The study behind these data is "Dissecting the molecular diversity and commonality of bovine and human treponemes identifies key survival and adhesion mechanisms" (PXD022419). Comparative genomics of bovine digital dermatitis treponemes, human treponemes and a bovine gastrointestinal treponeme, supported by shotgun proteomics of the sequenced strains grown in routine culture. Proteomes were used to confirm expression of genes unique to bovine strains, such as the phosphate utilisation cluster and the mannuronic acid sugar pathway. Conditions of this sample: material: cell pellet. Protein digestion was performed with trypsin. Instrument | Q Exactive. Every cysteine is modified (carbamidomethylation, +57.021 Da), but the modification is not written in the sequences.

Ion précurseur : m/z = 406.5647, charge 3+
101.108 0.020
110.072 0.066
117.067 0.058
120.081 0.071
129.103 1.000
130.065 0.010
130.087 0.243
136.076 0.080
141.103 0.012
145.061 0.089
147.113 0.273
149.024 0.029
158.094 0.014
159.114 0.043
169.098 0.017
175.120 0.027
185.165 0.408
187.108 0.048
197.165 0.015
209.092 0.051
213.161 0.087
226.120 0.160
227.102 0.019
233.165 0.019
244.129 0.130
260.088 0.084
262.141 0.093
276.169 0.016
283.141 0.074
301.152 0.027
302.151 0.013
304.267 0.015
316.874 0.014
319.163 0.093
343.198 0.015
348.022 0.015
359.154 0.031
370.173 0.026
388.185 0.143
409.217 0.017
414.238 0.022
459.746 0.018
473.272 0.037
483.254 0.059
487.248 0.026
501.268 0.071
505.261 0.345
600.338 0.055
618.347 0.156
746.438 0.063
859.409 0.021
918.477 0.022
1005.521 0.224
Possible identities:
1. IVSGDKIVSGDK, probability 50%
2. LVSGDKIVSGDK, probability 50%
Neutral mass: 1216.672 Da
Peak labels, taking the likeliest candidate:
mz,ion
147.113,y1
262.141,y2
319.163,y3
505.261,y5
618.347,y6
746.438,y7
918.477,y9
459.746,y9²⁺
1005.521,y10
213.161,b2
600.338,b6
129.103,y1-H2O
130.087,y1-NH3
244.129,y2-H2O
301.152,y3-H2O
388.185,y4-H2O
487.248,y5-H2O
185.165,a2
117.067,int(SG-CO)
145.061,int(SG)
159.114,int(VS-CO)
169.098,int(VS-H2O)
187.108,int(VS)
260.088,int(SGD)
359.154,int(VSGD)
414.238,int(GDKI)
101.108,immonium K